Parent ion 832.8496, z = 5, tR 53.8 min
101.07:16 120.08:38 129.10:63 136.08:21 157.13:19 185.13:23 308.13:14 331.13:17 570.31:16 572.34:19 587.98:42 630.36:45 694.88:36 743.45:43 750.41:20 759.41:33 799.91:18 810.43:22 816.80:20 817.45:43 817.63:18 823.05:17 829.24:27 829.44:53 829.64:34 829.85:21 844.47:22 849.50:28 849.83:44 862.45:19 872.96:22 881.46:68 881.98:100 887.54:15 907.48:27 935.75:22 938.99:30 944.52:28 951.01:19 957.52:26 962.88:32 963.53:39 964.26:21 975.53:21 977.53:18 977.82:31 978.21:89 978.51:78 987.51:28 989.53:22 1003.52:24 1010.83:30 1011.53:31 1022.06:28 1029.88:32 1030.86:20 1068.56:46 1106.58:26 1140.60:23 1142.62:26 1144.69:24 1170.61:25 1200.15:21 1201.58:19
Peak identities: 572.34 y11^2, 694.88 y13^2 +NM, 759.41 y14^2 +E, 881.46 y16^2 +PF, 587.98 y16^3, 938.99 y17^2 +D, 1003.52 y18^2 +E, 1029.88 y28^3, 630.36 b6, 743.45 b7 +I, 1142.62 b21^2, 1200.15 b22^2 +D, 129.10 y1-H2O, 750.41 y14-H2O^2, 872.96 y16-NH3^2, 829.24 prec-H2O^5, 829.44 prec-NH3^5, 331.13 int(TND), 101.07 imm(Q), 120.08 imm(F)
Shortlist: {"KFGSPLITNDGVTIAREIELEDPFENMGAQLVKEVATK": "about even, 60%"}
Precursor neutral mass: 4159.212 Da

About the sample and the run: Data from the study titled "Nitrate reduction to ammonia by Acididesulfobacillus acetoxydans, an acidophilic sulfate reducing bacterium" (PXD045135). Sample origin: Acididesulfobacillus acetoxydans. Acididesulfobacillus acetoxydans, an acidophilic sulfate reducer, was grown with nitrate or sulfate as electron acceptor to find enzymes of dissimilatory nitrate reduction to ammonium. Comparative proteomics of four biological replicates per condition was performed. Conditions of this sample: strain: DSM 29876; material: cells; medium: anoxic basal medium with glycerol and yeast extract; time: mid-exponential phase; treatment: sulfate as electron acceptor (20 mM sulfate). Peptides were produced with trypsin as the protease. The peptide ions were fragmented by HCD; the mass spectrometer was Orbitrap Exploris 480.